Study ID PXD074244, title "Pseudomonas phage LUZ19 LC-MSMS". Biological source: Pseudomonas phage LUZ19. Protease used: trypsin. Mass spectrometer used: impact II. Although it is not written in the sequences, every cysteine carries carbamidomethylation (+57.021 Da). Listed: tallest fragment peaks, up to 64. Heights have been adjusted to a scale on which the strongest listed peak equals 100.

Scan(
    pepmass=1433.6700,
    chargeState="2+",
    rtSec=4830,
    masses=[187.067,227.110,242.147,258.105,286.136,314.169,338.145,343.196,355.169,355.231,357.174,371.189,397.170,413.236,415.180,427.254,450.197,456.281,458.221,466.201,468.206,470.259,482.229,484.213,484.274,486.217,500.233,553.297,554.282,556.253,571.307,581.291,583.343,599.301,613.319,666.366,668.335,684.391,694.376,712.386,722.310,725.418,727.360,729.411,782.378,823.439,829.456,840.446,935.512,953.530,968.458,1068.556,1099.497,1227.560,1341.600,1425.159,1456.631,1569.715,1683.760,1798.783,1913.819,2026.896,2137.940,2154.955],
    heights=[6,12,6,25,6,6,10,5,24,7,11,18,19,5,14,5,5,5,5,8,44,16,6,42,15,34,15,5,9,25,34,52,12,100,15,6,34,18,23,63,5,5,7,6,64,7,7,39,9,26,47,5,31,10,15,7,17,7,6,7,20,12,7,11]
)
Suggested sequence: EVGEALIQIDDNLDNQMWNLAEQAH - 0.99
Calculated monoisotopic mass: 2865.3239 Da
Explained intensity: 81%
Bond coverage: 20 of 24
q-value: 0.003
Source protein: Internal virion protein (gp35, A9J7C2)
Residues: 107-131
Protein's organism: Pseudomonas phage
Neutral mass: 2865.325 Da
Assigned peaks:
227.110,y2
286.136,b3
314.169,int EAL
338.145,y3-NH3
355.169,y3
355.231,int LIQ
357.174,int QID
397.170,b4-H2O
415.180,b4
427.254,int EALI
458.221,a5
466.201,y4-H2O
468.206,b5-H2O
470.259,int IQID
484.213,y4
486.217,b5
571.307,a6
581.291,b6-H2O
599.301,b6
668.335,y6
684.391,a7
694.376,b7-H2O
712.386,b7
782.378,y7
840.446,b8
935.512,b9-H2O
953.530,b9
968.458,y8
1068.556,b10
1099.497,y9
1227.560,y10
1341.600,y11
1425.159,prec-NH3²⁺
1456.631,y12
1569.715,y13
1683.760,y14
1798.783,y15
1913.819,y16
2026.896,y17
2137.940,y18-NH3
2154.955,y18